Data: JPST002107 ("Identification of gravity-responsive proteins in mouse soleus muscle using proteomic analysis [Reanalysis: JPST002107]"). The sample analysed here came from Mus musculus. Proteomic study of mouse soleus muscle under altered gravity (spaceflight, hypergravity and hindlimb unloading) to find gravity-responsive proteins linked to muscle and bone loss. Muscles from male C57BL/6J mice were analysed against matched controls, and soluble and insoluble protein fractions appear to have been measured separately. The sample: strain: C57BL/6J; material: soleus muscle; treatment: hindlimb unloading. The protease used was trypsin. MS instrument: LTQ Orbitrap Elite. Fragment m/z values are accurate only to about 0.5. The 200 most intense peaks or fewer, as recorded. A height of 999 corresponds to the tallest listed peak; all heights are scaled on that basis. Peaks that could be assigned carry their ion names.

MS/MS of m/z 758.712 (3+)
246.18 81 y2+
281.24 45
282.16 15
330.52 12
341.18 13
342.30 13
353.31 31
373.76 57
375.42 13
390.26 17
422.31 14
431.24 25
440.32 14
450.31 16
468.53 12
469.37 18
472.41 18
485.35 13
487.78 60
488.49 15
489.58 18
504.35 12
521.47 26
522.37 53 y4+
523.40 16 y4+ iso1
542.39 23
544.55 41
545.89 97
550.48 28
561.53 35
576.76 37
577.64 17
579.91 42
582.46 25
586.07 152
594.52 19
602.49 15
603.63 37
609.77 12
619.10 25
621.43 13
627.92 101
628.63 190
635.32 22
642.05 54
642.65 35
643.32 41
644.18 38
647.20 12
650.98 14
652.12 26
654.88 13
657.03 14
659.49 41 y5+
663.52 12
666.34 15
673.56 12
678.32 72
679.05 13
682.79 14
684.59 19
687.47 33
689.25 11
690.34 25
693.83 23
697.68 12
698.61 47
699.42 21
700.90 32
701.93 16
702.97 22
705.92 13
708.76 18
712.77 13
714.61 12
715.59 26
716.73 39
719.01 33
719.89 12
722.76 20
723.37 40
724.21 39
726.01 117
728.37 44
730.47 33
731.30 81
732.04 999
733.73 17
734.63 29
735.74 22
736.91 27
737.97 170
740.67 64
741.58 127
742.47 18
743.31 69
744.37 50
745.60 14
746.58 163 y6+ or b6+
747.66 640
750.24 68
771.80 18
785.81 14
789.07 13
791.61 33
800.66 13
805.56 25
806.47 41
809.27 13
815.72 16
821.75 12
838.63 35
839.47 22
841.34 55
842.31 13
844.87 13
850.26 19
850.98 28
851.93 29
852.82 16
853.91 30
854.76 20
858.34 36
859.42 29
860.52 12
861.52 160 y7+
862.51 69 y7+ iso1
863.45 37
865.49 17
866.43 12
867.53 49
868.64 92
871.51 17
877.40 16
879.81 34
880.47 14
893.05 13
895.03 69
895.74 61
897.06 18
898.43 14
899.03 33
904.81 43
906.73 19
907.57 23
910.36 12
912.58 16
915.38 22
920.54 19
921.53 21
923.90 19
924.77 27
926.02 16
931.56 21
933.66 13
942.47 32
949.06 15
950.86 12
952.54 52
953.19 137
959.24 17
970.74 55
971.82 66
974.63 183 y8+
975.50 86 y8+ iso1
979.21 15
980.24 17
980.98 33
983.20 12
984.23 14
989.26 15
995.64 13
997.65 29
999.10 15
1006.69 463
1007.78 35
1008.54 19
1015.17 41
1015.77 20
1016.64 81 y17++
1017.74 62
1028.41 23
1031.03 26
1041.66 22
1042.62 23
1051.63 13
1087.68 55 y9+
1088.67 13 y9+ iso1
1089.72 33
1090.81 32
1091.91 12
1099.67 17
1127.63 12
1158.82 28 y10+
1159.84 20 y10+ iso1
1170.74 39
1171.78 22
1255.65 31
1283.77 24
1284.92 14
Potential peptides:
- QNKDLM(+15.99)ELQALIDSHFEAR	99%
Mods: oxidation on M6
Chemical formula: C97H156N28O33S
Matched intensity: 12%
Bonds covered: 8 of 18
Source protein: Troponin T, fast skeletal muscle (Tnnt3, Q9QZ47)
Location: 78-96
Neutral mass: 2273.114 Da
Stretches of unproven order: Q1-N2, K3-Q9, D13-S14, F16-E17, A18-R19